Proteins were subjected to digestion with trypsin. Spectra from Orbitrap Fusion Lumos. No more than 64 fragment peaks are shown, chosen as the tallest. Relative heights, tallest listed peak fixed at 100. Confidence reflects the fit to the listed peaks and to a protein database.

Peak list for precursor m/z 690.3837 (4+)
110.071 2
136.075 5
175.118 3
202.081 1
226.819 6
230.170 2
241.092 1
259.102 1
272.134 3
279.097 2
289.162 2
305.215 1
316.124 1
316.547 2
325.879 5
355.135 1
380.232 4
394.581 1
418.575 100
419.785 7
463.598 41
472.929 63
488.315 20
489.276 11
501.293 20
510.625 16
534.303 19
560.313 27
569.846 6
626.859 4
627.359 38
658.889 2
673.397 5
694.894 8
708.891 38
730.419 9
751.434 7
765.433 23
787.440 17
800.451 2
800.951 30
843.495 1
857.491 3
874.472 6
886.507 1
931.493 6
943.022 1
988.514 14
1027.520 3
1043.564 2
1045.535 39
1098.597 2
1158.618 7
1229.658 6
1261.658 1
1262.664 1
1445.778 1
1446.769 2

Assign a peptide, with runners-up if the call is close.
[TMTpro]-TK[TMTpro]HYDYIAIGGGSGGIASINR, confident

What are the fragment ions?
418.575 is b5(3+), 472.929 is b6(3+), 1045.535 is y12, 708.891 is b6(2+), 627.359 is b5(2+), 800.951 is b8(2+), 560.313 is y5, 765.433 is b7(2+), 488.315 is b3(2+), 534.303 is b8(3+), 787.440 is y8, 510.625 is b7(3+), 988.514 is y11, 489.276 is y4, 730.419 is y7, 1158.618 is y13, 419.785 is b2(2+), 931.493 is y10, 874.472 is y9, 569.846 is b4(2+), 1229.658 is y14, 136.075 is imm. Y, 673.397 is y6, 325.879 is b3(3+), 380.232 is b4(3+), 175.118 is y1, 1027.520 is y12-H2O, 857.491 is b9(2+), 272.134 is y2-NH3, 289.162 is y2, 279.097 is internal YD, 110.071 is imm. H, 1043.564 is b15(2+), 259.102 is internal GGGS, 202.081 is internal GGS, 305.215 is whole tag, 943.022 is b12(2+)

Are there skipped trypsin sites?
Yes: after K2 (1 in all).